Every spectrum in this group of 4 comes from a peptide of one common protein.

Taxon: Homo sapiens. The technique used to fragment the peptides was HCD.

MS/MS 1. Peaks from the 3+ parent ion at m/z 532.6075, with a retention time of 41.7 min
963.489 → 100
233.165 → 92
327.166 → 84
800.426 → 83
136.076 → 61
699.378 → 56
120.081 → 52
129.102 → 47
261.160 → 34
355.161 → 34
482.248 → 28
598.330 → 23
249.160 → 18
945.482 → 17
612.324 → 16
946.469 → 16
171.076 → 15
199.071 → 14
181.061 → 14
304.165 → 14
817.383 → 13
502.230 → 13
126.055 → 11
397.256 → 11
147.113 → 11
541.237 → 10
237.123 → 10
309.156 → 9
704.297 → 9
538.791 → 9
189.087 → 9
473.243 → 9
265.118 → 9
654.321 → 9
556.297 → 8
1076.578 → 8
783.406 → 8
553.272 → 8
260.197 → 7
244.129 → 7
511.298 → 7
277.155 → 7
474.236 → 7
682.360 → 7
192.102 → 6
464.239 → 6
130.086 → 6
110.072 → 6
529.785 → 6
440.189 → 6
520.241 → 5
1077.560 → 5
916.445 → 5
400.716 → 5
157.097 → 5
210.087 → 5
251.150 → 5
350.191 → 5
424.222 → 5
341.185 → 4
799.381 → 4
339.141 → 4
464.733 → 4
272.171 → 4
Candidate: ESGVFIYTTSNHIK
Certainty: 99%
Ion assignments:
963.489 → 100 <y8>
233.165 → 92 <FI-CO internal>
327.166 → 84 <unassigned>
800.426 → 83 <y7>
136.076 → 61 <imm. Y>
699.378 → 56 <y6>
120.081 → 52 <imm. F>
129.102 → 47 <y1-H2O>
261.160 → 34 <FI internal>
355.161 → 34 <b4-H2O>
482.248 → 28 <y8++>
598.330 → 23 <y5>
249.160 → 18 <IY-CO internal>
945.482 → 17 <y8-H2O>
612.324 → 16 <y10++>
946.469 → 16 <y8-NH3>
171.076 → 15 <unassigned>
199.071 → 14 <b2-H2O>
181.061 → 14 <unassigned>
304.165 → 14 <GVF internal>
817.383 → 13 <unassigned>
502.230 → 13 <b5-H2O>
126.055 → 11 <unassigned>
397.256 → 11 <y3>
147.113 → 11 <y1>
541.237 → 10 <unassigned>
237.123 → 10 <YT-CO internal>
309.156 → 9 <unassigned>
704.297 → 9 <unassigned>
538.791 → 9 <y9++>
189.087 → 9 <a2>
473.243 → 9 <y8-H2O++>
265.118 → 9 <YT internal>
654.321 → 9 <unassigned>
556.297 → 8 <unassigned>
1076.578 → 8 <y9>
783.406 → 8 <y7-NH3>
553.272 → 8 <unassigned>
260.197 → 7 <y2>
244.129 → 7 <SGV internal>
511.298 → 7 <y4>
277.155 → 7 <IY internal>
474.236 → 7 <unassigned>
682.360 → 7 <unassigned>
192.102 → 6 <unassigned>
464.239 → 6 <unassigned>
130.086 → 6 <y1-NH3>
110.072 → 6 <imm. H>
529.785 → 6 <y9-H2O++>
440.189 → 6 <TSNH internal>
520.241 → 5 <b5>
1077.560 → 5 <unassigned>
916.445 → 5 <unassigned>
400.716 → 5 <y7++>
157.097 → 5 <GV internal>
210.087 → 5 <unassigned>
251.150 → 5 <HI internal>
350.191 → 5 <y6++>
424.222 → 5 <FIY internal>
341.185 → 4 <y6-H2O++>
799.381 → 4 <unassigned>
339.141 → 4 <SNH internal>
464.733 → 4 <unassigned>
272.171 → 4 <unassigned>

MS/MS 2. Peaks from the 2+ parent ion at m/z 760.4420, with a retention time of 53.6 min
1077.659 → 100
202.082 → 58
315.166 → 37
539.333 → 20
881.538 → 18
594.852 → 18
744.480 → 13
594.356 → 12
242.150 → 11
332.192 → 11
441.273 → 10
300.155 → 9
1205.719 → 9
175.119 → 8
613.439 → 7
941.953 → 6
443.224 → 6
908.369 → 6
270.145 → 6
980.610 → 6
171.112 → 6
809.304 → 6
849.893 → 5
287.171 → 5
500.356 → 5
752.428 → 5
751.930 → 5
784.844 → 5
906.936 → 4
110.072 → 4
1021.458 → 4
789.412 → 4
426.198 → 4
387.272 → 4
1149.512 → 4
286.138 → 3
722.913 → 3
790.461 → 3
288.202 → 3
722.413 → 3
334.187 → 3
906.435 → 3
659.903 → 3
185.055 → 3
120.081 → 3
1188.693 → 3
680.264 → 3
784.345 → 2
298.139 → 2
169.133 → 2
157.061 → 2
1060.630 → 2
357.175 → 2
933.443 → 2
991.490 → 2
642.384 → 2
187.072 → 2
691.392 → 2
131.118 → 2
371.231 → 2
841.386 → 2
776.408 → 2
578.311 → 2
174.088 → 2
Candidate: SNLQPVHMILVLR
Certainty: 99%
Ion assignments:
1077.659 → 100 <y9>
202.082 → 58 <b2>
315.166 → 37 <b3>
539.333 → 20 <y9++>
881.538 → 18 <y7>
594.852 → 18 <y10-NH3++>
744.480 → 13 <y6>
594.356 → 12 <unassigned>
242.150 → 11 <LQ internal>
332.192 → 11 <unassigned>
441.273 → 10 <y7++>
300.155 → 9 <unassigned>
1205.719 → 9 <y10>
175.119 → 8 <y1>
613.439 → 7 <y5>
941.953 → 6 <unassigned>
443.224 → 6 <b4>
908.369 → 6 <unassigned>
270.145 → 6 <unassigned>
980.610 → 6 <y8>
171.112 → 6 <unassigned>
809.304 → 6 <unassigned>
849.893 → 5 <unassigned>
287.171 → 5 <a3>
500.356 → 5 <y4>
752.428 → 5 <prec-NH3++ isotope>
751.930 → 5 <prec-NH3++>
784.844 → 5 <unassigned>
906.936 → 4 <unassigned>
110.072 → 4 <imm. H>
1021.458 → 4 <unassigned>
789.412 → 4 <unassigned>
426.198 → 4 <b4-NH3>
387.272 → 4 <y3>
1149.512 → 4 <unassigned>
286.138 → 3 <unassigned>
722.913 → 3 <unassigned>
790.461 → 3 <unassigned>
288.202 → 3 <y2>
722.413 → 3 <unassigned>
334.187 → 3 <PVH internal>
906.435 → 3 <unassigned>
659.903 → 3 <y11++>
185.055 → 3 <b2-NH3>
120.081 → 3 <unassigned>
1188.693 → 3 <y10-NH3>
680.264 → 3 <unassigned>
784.345 → 2 <unassigned>
298.139 → 2 <b3-NH3>
169.133 → 2 <unassigned>
157.061 → 2 <unassigned>
1060.630 → 2 <y9-NH3>
357.175 → 2 <unassigned>
933.443 → 2 <unassigned>
991.490 → 2 <unassigned>
642.384 → 2 <unassigned>
187.072 → 2 <unassigned>
691.392 → 2 <PVHMIL internal>
131.118 → 2 <unassigned>
371.231 → 2 <unassigned>
841.386 → 2 <unassigned>
776.408 → 2 <b7>
578.311 → 2 <PVHMI internal>
174.088 → 2 <a2>

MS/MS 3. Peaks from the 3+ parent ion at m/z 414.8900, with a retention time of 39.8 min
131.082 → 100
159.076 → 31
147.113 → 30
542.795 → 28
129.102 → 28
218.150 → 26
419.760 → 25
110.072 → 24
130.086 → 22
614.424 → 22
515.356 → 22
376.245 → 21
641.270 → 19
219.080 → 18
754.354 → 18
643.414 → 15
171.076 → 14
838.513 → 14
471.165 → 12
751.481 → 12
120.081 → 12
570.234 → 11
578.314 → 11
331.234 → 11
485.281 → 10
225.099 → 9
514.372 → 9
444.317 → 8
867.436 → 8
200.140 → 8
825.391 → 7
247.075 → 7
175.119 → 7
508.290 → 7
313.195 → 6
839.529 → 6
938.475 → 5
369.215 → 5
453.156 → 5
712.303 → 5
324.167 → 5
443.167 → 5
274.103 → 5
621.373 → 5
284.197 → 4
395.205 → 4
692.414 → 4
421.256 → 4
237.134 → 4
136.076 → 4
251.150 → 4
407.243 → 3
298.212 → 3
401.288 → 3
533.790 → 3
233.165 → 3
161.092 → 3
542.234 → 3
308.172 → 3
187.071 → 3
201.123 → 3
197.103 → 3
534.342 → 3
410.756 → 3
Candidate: SADMSHVALLAK
Certainty: 99%
Ion assignments:
131.082 → 100 <a2>
159.076 → 31 <b2>
147.113 → 30 <y1>
542.795 → 28 <y10++>
129.102 → 28 <y1-H2O>
218.150 → 26 <y2>
419.760 → 25 <y8++>
110.072 → 24 <imm. H>
130.086 → 22 <y1-NH3>
614.424 → 22 <y6>
515.356 → 22 <y5>
376.245 → 21 <y7++>
641.270 → 19 <unassigned>
219.080 → 18 <MS internal>
754.354 → 18 <unassigned>
643.414 → 15 <unassigned>
171.076 → 14 <unassigned>
838.513 → 14 <y8>
471.165 → 12 <DMSH internal>
751.481 → 12 <y7>
120.081 → 12 <unassigned>
570.234 → 11 <unassigned>
578.314 → 11 <y11++>
331.234 → 11 <y3>
485.281 → 10 <y9++>
225.099 → 9 <SH internal>
514.372 → 9 <unassigned>
444.317 → 8 <y4>
867.436 → 8 <unassigned>
200.140 → 8 <y2-H2O>
825.391 → 7 <unassigned>
247.075 → 7 <DM internal>
175.119 → 7 <unassigned>
508.290 → 7 <unassigned>
313.195 → 6 <unassigned>
839.529 → 6 <unassigned>
938.475 → 5 <unassigned>
369.215 → 5 <unassigned>
453.156 → 5 <unassigned>
712.303 → 5 <unassigned>
324.167 → 5 <SHV internal>
443.167 → 5 <unassigned>
274.103 → 5 <b3>
621.373 → 5 <unassigned>
284.197 → 4 <VAL internal>
395.205 → 4 <SHVA internal>
692.414 → 4 <unassigned>
421.256 → 4 <HVAL internal>
237.134 → 4 <HV internal>
136.076 → 4 <unassigned>
251.150 → 4 <unassigned>
407.243 → 3 <unassigned>
298.212 → 3 <ALL internal>
401.288 → 3 <unassigned>
533.790 → 3 <y10-H2O++>
233.165 → 3 <unassigned>
161.092 → 3 <unassigned>
542.234 → 3 <unassigned>
308.172 → 3 <HVA internal>
187.071 → 3 <AD internal>
201.123 → 3 <y2-NH3>
197.103 → 3 <SH-CO internal>
534.342 → 3 <unassigned>
410.756 → 3 <y8-H2O++>

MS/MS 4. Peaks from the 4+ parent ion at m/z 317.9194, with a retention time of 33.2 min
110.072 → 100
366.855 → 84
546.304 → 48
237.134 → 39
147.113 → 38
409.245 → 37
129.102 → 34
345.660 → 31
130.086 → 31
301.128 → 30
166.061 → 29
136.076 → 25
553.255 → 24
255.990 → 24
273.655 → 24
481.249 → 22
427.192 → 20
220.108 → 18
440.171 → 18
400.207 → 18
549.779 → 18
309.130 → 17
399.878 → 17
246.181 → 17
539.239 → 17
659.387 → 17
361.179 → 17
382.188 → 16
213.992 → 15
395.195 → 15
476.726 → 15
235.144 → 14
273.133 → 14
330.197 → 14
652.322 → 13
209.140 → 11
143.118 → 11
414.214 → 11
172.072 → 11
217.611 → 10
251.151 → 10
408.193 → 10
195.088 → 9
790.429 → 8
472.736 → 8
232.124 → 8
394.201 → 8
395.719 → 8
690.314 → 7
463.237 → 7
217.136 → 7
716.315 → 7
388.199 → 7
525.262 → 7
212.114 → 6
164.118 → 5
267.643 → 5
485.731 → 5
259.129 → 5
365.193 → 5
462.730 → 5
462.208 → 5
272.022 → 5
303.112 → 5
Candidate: AVHGNMLHYVK
Certainty: 99%
Ion assignments:
110.072 → 100 <imm. H>
366.855 → 84 <y9+++>
546.304 → 48 <y4>
237.134 → 39 <VH internal>
147.113 → 38 <y1>
409.245 → 37 <y3>
129.102 → 34 <y1-H2O>
345.660 → 31 <unassigned>
130.086 → 31 <y1-NH3>
301.128 → 30 <HY internal>
166.061 → 29 <unassigned>
136.076 → 25 <imm. Y>
553.255 → 24 <unassigned>
255.990 → 24 <unassigned>
273.655 → 24 <y4++>
481.249 → 22 <y8++>
427.192 → 20 <unassigned>
220.108 → 18 <unassigned>
440.171 → 18 <HGNM internal>
400.207 → 18 <unassigned>
549.779 → 18 <y9++>
309.130 → 17 <HGN internal>
399.878 → 17 <y10+++>
246.181 → 17 <y2>
539.239 → 17 <unassigned>
659.387 → 17 <y5>
361.179 → 17 <unassigned>
382.188 → 16 <MLH internal>
213.992 → 15 <unassigned>
395.195 → 15 <unassigned>
476.726 → 15 <unassigned>
235.144 → 14 <unassigned>
273.133 → 14 <HY-CO internal>
330.197 → 14 <y5++>
652.322 → 13 <unassigned>
209.140 → 11 <VH-CO internal>
143.118 → 11 <a2>
414.214 → 11 <LHY internal>
172.072 → 11 <GN internal>
217.611 → 10 <unassigned>
251.151 → 10 <LH internal>
408.193 → 10 <unassigned>
195.088 → 9 <HG internal>
790.429 → 8 <y6>
472.736 → 8 <y8-NH3++>
232.124 → 8 <unassigned>
394.201 → 8 <unassigned>
395.719 → 8 <y6++>
690.314 → 7 <unassigned>
463.237 → 7 <unassigned>
217.136 → 7 <unassigned>
716.315 → 7 <unassigned>
388.199 → 7 <unassigned>
525.262 → 7 <unassigned>
212.114 → 6 <unassigned>
164.118 → 5 <unassigned>
267.643 → 5 <unassigned>
485.731 → 5 <unassigned>
259.129 → 5 <unassigned>
365.193 → 5 <b4>
462.730 → 5 <unassigned>
462.208 → 5 <b5-NH3>
272.022 → 5 <unassigned>
303.112 → 5 <GNM internal>

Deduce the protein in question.
Coatomer subunit alpha (COPA, P53621).

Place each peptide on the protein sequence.
AVHGNMLHYVK (327-337), SADMSHVALLAK (497-508), ESGVFIYTTSNHIK (537-550), SNLQPVHMILVLR (1094-1106).

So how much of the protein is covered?
50 of 1224 residues, which is 4%.